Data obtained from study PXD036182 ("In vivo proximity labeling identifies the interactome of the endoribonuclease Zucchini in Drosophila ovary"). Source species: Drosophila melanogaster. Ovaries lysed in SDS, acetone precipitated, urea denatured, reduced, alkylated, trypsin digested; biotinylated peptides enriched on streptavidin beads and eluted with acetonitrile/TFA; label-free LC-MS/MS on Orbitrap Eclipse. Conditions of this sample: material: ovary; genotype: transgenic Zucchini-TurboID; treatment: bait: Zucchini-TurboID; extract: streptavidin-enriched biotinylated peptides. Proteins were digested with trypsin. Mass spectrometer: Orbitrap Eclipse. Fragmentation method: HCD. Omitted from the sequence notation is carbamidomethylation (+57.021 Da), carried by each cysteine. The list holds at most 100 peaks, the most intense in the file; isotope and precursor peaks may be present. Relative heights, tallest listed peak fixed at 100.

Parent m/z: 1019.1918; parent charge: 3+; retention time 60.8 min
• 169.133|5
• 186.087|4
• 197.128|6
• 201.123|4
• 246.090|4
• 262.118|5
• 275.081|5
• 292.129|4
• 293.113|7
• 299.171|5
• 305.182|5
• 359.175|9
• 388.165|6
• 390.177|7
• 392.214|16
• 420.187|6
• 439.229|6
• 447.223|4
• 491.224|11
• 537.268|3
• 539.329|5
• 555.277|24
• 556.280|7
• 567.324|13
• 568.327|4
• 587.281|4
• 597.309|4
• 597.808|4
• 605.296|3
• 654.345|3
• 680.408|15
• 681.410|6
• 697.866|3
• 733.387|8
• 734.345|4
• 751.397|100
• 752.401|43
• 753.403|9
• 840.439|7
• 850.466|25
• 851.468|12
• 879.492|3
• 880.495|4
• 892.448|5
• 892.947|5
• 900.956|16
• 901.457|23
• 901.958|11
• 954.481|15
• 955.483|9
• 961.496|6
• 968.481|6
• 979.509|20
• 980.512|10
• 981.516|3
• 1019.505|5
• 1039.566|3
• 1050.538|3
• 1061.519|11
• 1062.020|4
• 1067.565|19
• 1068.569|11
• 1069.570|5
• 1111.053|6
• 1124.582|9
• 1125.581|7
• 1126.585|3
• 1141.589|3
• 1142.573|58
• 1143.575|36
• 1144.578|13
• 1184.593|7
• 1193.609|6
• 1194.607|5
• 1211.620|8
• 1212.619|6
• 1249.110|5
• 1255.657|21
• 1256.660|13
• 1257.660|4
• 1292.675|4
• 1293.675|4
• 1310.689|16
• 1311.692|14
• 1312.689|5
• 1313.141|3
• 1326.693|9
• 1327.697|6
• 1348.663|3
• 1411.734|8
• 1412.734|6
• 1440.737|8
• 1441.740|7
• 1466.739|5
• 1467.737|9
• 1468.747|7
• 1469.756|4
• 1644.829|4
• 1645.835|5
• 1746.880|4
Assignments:
169.133  internal-VP-CO
186.087  internal-NA
197.128  internal-VP
201.123  internal-VT
262.118  internal-FN
275.081  internal-CN
293.113  internal-YQ[Deamidated]
299.171  internal-NAI
305.182  y3+
388.165  internal-ICN
390.177  internal-GFNA
392.214  y4+
420.187  internal-TGFN
447.223  internal-PVYS
537.268  y5-H2O+
539.329  a7+
555.277  y5+
556.280  y5+ iso1
567.324  b7+
568.327  b7+ iso1
597.309  b13-H2O++
597.808  b13-H2O++ iso1
605.296  internal-PVYSGT
654.345  y6+
680.408  b8+
681.410  b8+ iso1
733.387  y7-H2O+
751.397  y7+
752.401  y7+ iso1
753.403  y7+ iso2
840.439  b9+
850.466  y8+
851.468  y8+ iso1
892.448  b19-NH3++
892.947  b19-NH3++ iso1
900.956  b19++
901.457  b19++ iso1
901.958  b19++ iso2
954.481  b10+
955.483  b10+ iso1
961.496  y9-H2O+
979.509  y9+
980.512  y9+ iso1
981.516  y9+ iso2
1039.566  a11+
1050.538  b11-NH3+
1067.565  b11+
1068.569  b11+ iso1
1069.570  b11+ iso2
1124.582  b12+
1125.581  b12+ iso1
1126.585  b12+ iso2
1142.573  y10+
1143.575  y10+ iso1
1144.578  y10+ iso2
1193.609  b13-H2O+
1194.607  b13-H2O+ iso1
1211.620  b13+
1212.619  b13+ iso1
1255.657  y11+
1256.660  y11+ iso1
1257.660  y11+ iso2
1292.675  b14-H2O+
1293.675  b14-H2O+ iso1
1310.689  b14+
1311.692  b14+ iso1
1312.689  b14+ iso2
1326.693  y12+
1327.697  y12+ iso1
1411.734  b15+
1412.734  b15+ iso1
1440.737  y13+
1441.740  y13+ iso1
1644.829  y15+
1645.835  y15+ iso1
Call: KGGPGGIICNIGSVTGFNAIYQ[Deamidated]VPVYSGTK [0.99]
Elemental formula: C137H215N35O42S; Calculated monoisotopic mass: 3054.5485 Da; Bond coverage: 20 of 29; Residues the ladder does not order: K1-I7, G16-F17, G28-K30